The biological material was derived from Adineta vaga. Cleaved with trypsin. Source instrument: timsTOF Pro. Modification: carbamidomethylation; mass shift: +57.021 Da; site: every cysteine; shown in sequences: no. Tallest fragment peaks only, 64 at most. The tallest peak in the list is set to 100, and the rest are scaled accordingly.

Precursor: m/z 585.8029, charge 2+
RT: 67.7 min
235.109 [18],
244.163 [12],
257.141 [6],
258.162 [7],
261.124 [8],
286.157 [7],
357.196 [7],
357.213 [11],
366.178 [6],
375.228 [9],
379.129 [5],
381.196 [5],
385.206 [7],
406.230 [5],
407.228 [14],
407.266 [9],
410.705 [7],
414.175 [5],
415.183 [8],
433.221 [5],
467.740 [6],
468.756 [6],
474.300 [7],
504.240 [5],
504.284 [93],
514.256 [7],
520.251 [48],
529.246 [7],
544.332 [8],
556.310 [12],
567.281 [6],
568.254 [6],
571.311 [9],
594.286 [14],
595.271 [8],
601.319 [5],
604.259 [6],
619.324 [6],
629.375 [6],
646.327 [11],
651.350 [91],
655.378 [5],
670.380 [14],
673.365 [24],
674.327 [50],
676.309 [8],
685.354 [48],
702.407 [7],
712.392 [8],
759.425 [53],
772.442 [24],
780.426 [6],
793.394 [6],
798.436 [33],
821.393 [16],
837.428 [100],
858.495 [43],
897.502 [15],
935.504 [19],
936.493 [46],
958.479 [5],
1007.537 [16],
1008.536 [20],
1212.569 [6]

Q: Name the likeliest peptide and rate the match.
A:
  YAVWFPYPK - very strong

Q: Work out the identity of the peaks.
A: 235.109 b2; 244.163 y2; 258.162 int(VW-28); 261.124 int(PY); 286.157 int(VW); 407.228 y3; 410.705 y6-17^2; 433.221 int(VWF); 468.756 y7^2; 504.284 y4; 520.251 b4; 651.350 y5; 837.428 y6; 936.493 y7; 1007.537 y8; 1008.536 y8+i
Another precursor seems to contribute: RTFDPGFYVEHFIK (3+, m/z 585.97): 407.266 y3; 673.365 y5; 674.327 b6; 821.393 b7; 935.504 y7; 1212.569 b10